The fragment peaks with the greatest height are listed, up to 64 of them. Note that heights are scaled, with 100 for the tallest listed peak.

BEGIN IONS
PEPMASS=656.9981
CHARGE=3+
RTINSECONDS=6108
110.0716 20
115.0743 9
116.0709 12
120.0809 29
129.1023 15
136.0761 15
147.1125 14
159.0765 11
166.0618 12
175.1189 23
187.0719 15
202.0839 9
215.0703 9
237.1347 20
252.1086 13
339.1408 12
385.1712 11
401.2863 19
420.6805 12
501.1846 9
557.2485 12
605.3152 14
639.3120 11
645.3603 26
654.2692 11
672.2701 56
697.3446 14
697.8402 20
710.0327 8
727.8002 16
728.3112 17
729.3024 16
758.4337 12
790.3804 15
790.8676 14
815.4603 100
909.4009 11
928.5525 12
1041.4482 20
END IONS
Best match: (+57.02)-GHSFADPASNLGLEDIIR [0.65] / GH(+57.02)SFADPASNLGLEDIIR [0.10]
Too few site-determining ions to place the modification firmly.
Observed mass: 1967.972 Da
Peak annotations for the first candidate: 815.4603 = y7 | 672.2701 = b6 | 120.0809 = immonium F | 645.3603 = y5 | 175.1189 = y1 | 110.0716 = immonium H | 1041.4482 = b10 | 401.2863 = y3 | 187.0719 = int. AD | 252.1086 = b2 | 928.5525 = y8 | 420.6805 = b8^2+ | 557.2485 = b5 | 339.1408 = b3 | 758.4337 = y6 | 385.1712 = b7^2+ | 159.0765 = int. AS | 909.4009 = b9-H2O | 654.2692 = b6-H2O | 202.0839 = int. SN

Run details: Digestion of the proteins employed trypsin. Fragmented using HCD.